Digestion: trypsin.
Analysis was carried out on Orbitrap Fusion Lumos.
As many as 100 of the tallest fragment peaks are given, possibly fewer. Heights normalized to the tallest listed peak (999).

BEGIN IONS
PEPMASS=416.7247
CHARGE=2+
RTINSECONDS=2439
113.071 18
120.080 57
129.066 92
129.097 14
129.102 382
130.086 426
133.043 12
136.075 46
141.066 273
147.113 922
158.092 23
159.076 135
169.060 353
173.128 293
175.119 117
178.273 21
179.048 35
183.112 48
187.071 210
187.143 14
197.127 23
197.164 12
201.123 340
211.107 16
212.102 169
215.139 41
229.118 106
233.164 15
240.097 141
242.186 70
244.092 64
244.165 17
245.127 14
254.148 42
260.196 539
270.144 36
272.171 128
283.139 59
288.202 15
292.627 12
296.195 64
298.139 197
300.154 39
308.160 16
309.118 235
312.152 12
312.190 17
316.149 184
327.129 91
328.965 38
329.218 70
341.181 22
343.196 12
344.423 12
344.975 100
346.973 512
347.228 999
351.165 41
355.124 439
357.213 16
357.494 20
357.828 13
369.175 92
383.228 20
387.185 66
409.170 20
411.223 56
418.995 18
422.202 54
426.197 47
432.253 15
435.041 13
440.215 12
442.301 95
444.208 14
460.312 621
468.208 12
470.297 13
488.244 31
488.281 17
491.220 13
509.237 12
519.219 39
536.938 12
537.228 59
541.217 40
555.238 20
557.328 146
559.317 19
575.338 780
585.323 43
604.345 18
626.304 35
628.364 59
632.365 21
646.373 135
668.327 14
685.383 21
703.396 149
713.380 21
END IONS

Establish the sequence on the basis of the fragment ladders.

Precursor m/z 416.7247 at 2+ works out to 831.435 Da neutral mass.

y ions, from the C-terminus, starting at water plus a proton (19.018):
y1 147.113: +128.095 = K
y2 260.196: +113.083 = L/I
y3 347.228: +87.032 = S
y4 460.312: +113.084 = L/I
y5 575.338: +115.026 = D
y6 646.373: +71.035 = A
y7 703.396: +57.023 = G
Intact peptide (MH+) less the final y ion: 129.05 = E

matched_peptide = EGADLSLK; calculated_mass = 831.434 Da. Telling L from I takes more than these masses.

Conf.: 99%
Annotated peaks: {"129.066": "GA internal", "129.102": "y1-H2O", "130.086": "y1-NH3", "147.113": "y1", "159.076": "a2", "169.060": "b2-H2O", "173.128": "LS-CO internal", "183.112": "LS-H2O internal", "187.071": "b2", "201.123": "LS internal", "229.118": "DL internal", "240.097": "b3-H2O", "242.186": "y2-H2O", "244.092": "GAD internal", "260.196": "y2", "298.139": "DLS-H2O internal", "300.154": "ADL internal", "316.149": "DLS internal", "329.218": "y3-H2O", "343.196": "y7-H2O^2+", "347.228": "y3", "355.124": "b4-H2O", "387.185": "ADLS internal", "442.301": "y4-H2O", "460.312": "y4", "468.208": "b5-H2O", "555.238": "b6-H2O", "557.328": "y5-H2O", "575.338": "y5", "628.364": "y6-H2O", "646.373": "y6", "668.327": "b7-H2O", "685.383": "y7-H2O", "703.396": "y7"}